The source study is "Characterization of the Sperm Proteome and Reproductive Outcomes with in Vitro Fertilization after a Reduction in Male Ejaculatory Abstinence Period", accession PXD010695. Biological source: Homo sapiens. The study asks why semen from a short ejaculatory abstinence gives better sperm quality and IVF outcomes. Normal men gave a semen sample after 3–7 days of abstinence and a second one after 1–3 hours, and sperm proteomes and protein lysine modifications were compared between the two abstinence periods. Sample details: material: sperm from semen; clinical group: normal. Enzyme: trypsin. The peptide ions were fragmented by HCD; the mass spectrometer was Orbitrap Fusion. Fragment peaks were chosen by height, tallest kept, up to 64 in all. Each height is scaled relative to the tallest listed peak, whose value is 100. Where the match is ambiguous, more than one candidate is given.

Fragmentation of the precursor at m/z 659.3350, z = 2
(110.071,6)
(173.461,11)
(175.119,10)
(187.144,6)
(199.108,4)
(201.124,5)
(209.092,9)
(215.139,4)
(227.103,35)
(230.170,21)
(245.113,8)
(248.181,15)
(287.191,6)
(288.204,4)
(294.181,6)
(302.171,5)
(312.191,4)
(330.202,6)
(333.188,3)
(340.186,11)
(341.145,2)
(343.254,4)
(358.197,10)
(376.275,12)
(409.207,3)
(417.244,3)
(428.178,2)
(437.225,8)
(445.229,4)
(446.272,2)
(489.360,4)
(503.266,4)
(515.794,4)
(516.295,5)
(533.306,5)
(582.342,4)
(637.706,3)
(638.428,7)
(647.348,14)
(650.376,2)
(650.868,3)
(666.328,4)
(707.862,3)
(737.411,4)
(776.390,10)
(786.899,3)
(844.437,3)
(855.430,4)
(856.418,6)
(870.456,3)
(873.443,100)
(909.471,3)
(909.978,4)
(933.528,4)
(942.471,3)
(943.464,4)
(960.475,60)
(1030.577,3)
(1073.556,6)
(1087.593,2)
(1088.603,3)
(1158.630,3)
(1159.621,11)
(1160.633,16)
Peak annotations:
175.119 → y1
333.188 → y3
446.272 → y4
533.306 → y5
647.348 → y6
776.390 → y7
873.443 → y8
437.225 → y8²⁺
960.475 → y9
1073.556 → y10
245.113 → b2
358.197 → b3
445.229 → b4
855.430 → y8-H2O
856.418 → y8-NH3
942.471 → y9-H2O
227.103 → b2-H2O
340.186 → b3-H2O
330.202 → a3
187.144 → int(TL-CO)
201.124 → int(LS)
215.139 → int(TL)
302.171 → int(TLS)
341.145 → int(PEN)
428.178 → int(SPEN)
Assignment: (ac)-TTLSPENSLSAR
Assignment confidence: 99%
Other candidates: none
Molecular formula: C54H92N16O22
Monoisotopic mass: 1316.6572 Da
Mass error: -1.3 ppm
Backbone bonds with an ion: 9 of 11
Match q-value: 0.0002
Measured neutral mass: 1316.655 Da
Stretches of unproven order: T1-T2, S10-A11